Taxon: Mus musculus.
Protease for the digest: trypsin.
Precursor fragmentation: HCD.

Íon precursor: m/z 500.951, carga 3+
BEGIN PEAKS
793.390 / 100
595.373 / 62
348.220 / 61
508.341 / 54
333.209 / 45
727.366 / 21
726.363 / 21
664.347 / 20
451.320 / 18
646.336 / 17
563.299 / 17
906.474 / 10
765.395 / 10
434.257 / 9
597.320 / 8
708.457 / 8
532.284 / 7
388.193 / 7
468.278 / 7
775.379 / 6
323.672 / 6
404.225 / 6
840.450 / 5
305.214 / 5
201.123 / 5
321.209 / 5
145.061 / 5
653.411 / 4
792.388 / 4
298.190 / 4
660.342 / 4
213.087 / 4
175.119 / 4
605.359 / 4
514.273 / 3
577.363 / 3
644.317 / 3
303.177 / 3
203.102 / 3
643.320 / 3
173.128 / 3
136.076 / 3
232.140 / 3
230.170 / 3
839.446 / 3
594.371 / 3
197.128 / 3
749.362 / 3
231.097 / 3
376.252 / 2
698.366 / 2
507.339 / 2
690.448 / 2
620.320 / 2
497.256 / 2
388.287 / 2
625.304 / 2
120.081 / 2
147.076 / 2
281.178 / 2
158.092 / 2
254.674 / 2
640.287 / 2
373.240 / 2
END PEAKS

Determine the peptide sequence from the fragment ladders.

The uncharged mass of the precursor at m/z 500.951 (3+) is 1499.831 Da.

The y ions, taken from the C-terminus, build up from water plus a proton (19.018):
y1 451.320: +432.302 = K(+304.21)
y2 508.341: +57.021 = G
y3 595.373: +87.032 = S
y4 708.457: +113.084 = L/I
From the end of the y ladder to the whole peptide (MH+): 792.38 = an open gap

b ions read from the N-terminal end; the starting point is a proton (1.007):
b1 434.257: +433.250 = E with the terminal +304.21
b2 563.299: +129.042 = E
b3 664.347: +101.048 = T
b4 793.390: +129.043 = E
b5 906.474: +113.084 = L/I
From: last b ion; to: whole peptide (MH+ - H2O); difference: 576.35 = an open gap

The matching sequence is [TMTpro]-EETELSGK[TMTpro], which has a calculated mass of 1499.833 Da. The ladders do not distinguish L from I.

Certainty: very strong
Marked peaks: 451.32 -> y1, 508.34 -> y2, 254.67 -> y2 2+, 595.37 -> y3, 298.19 -> y3 2+, 708.46 -> y4, 434.26 -> b1, 563.30 -> b2, 664.35 -> b3, 793.39 -> b4, 906.47 -> b5, 577.36 -> y3-H2O, 690.45 -> y4-H2O, 646.34 -> b3-H2O, 775.38 -> b4-H2O, 765.40 -> a4, 145.06 -> int. SG, 173.13 -> int. LS-CO, 201.12 -> int. LS, 203.10 -> int. ET-CO, 213.09 -> int. ET-H2O, 231.10 -> int. ET, 305.21 -> tag ion
Probable co-eluting peptide: [TMTpro]-YEELQQTAGR [z=3] - 175.12 -> y1, 232.14 -> y2, 303.18 -> y3, 404.23 -> y4, 532.28 -> y5, 597.32 -> b2, 660.34 -> y6, 726.36 -> b3, 839.45 -> b4